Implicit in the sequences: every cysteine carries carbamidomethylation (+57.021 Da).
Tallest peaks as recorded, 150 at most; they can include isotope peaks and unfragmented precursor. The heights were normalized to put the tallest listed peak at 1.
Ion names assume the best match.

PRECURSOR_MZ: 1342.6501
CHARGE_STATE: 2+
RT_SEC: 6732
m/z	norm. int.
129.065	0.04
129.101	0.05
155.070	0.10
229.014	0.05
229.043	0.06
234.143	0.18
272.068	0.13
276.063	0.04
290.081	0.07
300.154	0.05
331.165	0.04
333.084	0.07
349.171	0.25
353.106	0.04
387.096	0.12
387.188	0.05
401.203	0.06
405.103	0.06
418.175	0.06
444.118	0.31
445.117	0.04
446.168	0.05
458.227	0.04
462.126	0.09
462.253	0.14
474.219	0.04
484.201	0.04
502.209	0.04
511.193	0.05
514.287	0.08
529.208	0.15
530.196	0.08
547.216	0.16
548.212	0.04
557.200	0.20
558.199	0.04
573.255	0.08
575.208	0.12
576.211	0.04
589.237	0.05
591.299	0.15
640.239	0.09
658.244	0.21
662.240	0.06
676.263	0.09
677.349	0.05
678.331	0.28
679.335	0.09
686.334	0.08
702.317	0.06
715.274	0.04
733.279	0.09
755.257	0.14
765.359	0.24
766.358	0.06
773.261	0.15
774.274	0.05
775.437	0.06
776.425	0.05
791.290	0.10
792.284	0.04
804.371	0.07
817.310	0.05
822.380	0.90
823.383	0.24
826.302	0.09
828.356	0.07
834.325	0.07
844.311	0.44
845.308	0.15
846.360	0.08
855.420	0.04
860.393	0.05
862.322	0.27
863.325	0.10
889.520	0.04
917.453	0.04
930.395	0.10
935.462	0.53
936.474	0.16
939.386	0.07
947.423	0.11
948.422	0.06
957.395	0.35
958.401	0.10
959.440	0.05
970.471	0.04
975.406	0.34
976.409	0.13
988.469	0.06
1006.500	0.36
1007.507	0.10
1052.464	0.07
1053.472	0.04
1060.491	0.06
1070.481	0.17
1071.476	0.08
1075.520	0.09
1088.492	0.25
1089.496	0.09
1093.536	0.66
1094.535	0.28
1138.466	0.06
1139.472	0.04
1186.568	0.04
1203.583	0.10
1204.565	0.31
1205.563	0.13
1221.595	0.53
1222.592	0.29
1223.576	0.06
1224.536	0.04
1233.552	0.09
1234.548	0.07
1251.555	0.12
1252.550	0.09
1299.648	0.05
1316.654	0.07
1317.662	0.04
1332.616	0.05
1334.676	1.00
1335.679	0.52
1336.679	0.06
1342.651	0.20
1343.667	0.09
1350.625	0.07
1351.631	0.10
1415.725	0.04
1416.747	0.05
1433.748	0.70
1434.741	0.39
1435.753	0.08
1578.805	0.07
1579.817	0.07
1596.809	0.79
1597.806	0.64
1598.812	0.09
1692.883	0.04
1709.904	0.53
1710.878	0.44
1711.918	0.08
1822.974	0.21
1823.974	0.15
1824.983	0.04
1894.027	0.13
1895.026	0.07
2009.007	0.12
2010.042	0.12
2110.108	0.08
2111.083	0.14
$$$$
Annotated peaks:
| m/z | ion |
|---|---|
| 234.143 | y2 +SK |
| 349.171 | y3 +D |
| 462.253 | y4 +I |
| 591.299 | y5 +E |
| 678.331 | y6 +S |
| 765.359 | y7 +S |
| 822.380 | y8 +G |
| 935.462 | y9 +L |
| 1006.500 | y10 +A |
| 1093.536 | y11 +S |
| 1221.595 | y12 +Q |
| 1334.676 | y13 +I |
| 1433.748 | y14 +V |
| 1596.809 | y15 +Y |
| 1709.904 | y16 +L |
| 1822.974 | y17 +L |
| 1894.027 | y18 +A |
| 2009.007 | y19 +D |
| 2110.108 | y20 +T |
| 290.081 | b2 +EC |
| 405.103 | b3 +D |
| 462.126 | b4 +G |
| 575.208 | b5 +L |
| 676.263 | b6 +T |
| 791.290 | b7 +D |
| 862.322 | b8 +A |
| 975.406 | b9 +L |
| 1088.492 | b10 +L |
| 1251.555 | b11 +Y |
| 1350.625 | b12 +V |
| 129.101 | y1-H2O |
| 331.165 | y3-H2O |
| 804.371 | y8-H2O |
| 917.453 | y9-H2O |
| 1075.520 | y11-H2O |
| 1203.583 | y12-H2O |
| 1204.565 | y12-NH3 |
| 1316.654 | y13-H2O |
| 1415.725 | y14-H2O |
| 1578.805 | y15-H2O |
| 272.068 | b2-H2O |
| 387.096 | b3-H2O |
| 444.118 | b4-H2O |
| 557.200 | b5-H2O |
| 658.244 | b6-H2O |
| 844.311 | b8-H2O |
| 957.395 | b9-H2O |
| 1070.481 | b10-H2O |
| 1233.552 | b11-H2O |
| 1332.616 | b12-H2O |
| 547.216 | a5 |
| 834.325 | a8 |
| 1060.491 | a10 |
| 1342.651 | precursor^2 |
| 276.063 | int CD |
| 300.154 | int DAL |
| 333.084 | int CDG |
| 387.188 | int DGLT |
| 401.203 | int LTDA |
| 446.168 | int CDGL |
| 445.117 | b4-H2O 13C |
| 558.199 | b5-H2O 13C |
| 576.211 | b5 13C |
| 679.335 | y6 13C |
| 766.358 | y7 13C |
| 823.383 | y8 13C |
| 845.308 | b8-H2O 13C |
| 863.325 | b8 13C |
| 936.474 | y9 13C |
| 958.401 | b9-H2O 13C |
| 976.409 | b9 13C |
| 1007.507 | y10 13C |
| 1071.476 | b10-H2O 13C |
| 1089.496 | b10 13C |
| 1094.535 | y11 13C |
| 1205.563 | y12-NH3 13C |
| 1222.592 | y12 13C |
| 1234.548 | b11-H2O 13C |
| 1252.550 | b11 13C |
| 1317.662 | y13-H2O 13C |
| 1335.679 | y13 13C |
| 1336.679 | y13 13C2 |
| 1351.631 | b12 13C |
| 1434.741 | y14 13C |
| 1435.753 | y14 13C2 |
| 1579.817 | y15-H2O 13C |
| 1597.806 | y15 13C |
| 1598.812 | y15 13C2 |
| 1823.974 | y17 13C |
| 1824.983 | y17 13C2 |
| 1895.026 | y18 13C |
Peptide matches:
1) ECDGLTDALLYVIQSALGSSEIDSK: very strong
Monoisotopic mass: 2683.2898 Da
Matched intensity: 81%
Protein: Catenin delta-2 (CTNND2, Q9UQB3)
Protein positions: 735-759
Observed mass: 2683.286 Da
Order not fixed by the main ion series: E1-C2, S24-K25

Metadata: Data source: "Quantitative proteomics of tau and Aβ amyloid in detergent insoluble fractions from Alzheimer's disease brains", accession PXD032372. Organism of origin: Homo sapiens. Sample details: material: frontal cortex; clinical group: Alzheimer's disease. Protein cleavage by trypsin. The peptide ions were fragmented by HCD; the mass spectrometer was Orbitrap Eclipse.